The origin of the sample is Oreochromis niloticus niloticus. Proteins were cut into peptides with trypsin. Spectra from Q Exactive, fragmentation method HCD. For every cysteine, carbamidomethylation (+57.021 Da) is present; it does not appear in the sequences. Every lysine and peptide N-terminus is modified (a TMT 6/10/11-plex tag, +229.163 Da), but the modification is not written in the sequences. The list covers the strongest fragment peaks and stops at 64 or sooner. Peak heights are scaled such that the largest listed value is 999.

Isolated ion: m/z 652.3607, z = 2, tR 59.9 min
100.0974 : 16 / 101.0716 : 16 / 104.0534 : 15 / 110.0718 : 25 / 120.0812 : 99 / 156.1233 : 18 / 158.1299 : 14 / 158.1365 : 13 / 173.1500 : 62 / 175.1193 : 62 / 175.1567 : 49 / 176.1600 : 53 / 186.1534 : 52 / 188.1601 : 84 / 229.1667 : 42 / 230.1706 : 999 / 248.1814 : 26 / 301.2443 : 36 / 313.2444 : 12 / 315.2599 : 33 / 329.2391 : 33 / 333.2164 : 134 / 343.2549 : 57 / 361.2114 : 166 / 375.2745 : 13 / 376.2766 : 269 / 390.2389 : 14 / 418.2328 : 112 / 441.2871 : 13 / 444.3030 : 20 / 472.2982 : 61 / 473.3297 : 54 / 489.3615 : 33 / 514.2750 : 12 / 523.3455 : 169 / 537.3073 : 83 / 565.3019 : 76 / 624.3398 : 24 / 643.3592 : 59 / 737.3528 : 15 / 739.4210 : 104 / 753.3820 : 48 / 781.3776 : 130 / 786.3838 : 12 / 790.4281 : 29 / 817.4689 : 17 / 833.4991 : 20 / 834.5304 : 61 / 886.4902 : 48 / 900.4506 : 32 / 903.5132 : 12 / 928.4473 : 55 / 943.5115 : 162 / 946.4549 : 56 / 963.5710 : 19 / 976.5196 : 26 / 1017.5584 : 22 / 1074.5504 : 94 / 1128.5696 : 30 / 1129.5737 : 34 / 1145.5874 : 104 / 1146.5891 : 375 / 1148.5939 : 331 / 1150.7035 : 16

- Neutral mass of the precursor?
  Evaluating 2 × (m/z − 1.00728) gives 1302.707 Da.

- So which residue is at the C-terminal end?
  Lysine (K)

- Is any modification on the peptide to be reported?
  No, none.

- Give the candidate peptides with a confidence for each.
  MGFSEFK, strong, 95%

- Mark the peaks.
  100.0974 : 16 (n/a) / 101.0716 : 16 (n/a) / 104.0534 : 15 (imm. M) / 110.0718 : 25 (n/a) / 120.0812 : 99 (imm. F) / 156.1233 : 18 (n/a) / 158.1299 : 14 (n/a) / 158.1365 : 13 (n/a) / 173.1500 : 62 (n/a) / 175.1193 : 62 (n/a) / 175.1567 : 49 (n/a) / 176.1600 : 53 (n/a) / 186.1534 : 52 (n/a) / 188.1601 : 84 (n/a) / 229.1667 : 42 (n/a) / 230.1706 : 999 (whole tag) / 248.1814 : 26 (n/a) / 301.2443 : 36 (n/a) / 313.2444 : 12 (n/a) / 315.2599 : 33 (n/a) / 329.2391 : 33 (n/a) / 333.2164 : 134 (a1) / 343.2549 : 57 (n/a) / 361.2114 : 166 (b1) / 375.2745 : 13 (n/a) / 376.2766 : 269 (y1) / 390.2389 : 14 (a2) / 418.2328 : 112 (b2) / 441.2871 : 13 (n/a) / 444.3030 : 20 (n/a) / 472.2982 : 61 (n/a) / 473.3297 : 54 (n/a) / 489.3615 : 33 (n/a) / 514.2750 : 12 (n/a) / 523.3455 : 169 (y2) / 537.3073 : 83 (a3) / 565.3019 : 76 (b3) / 624.3398 : 24 (n/a) / 643.3592 : 59 (precursor-18^2+) / 737.3528 : 15 (n/a) / 739.4210 : 104 (y4) / 753.3820 : 48 (a5) / 781.3776 : 130 (b5) / 786.3838 : 12 (n/a) / 790.4281 : 29 (n/a) / 817.4689 : 17 (n/a) / 833.4991 : 20 (n/a) / 834.5304 : 61 (n/a) / 886.4902 : 48 (y5) / 900.4506 : 32 (a6) / 903.5132 : 12 (n/a) / 928.4473 : 55 (b6) / 943.5115 : 162 (y6) / 946.4549 : 56 (n/a) / 963.5710 : 19 (n/a) / 976.5196 : 26 (n/a) / 1017.5584 : 22 (n/a) / 1074.5504 : 94 (n/a) / 1128.5696 : 30 (n/a) / 1129.5737 : 34 (n/a) / 1145.5874 : 104 (n/a) / 1146.5891 : 375 (n/a) / 1148.5939 : 331 (n/a) / 1150.7035 : 16 (n/a)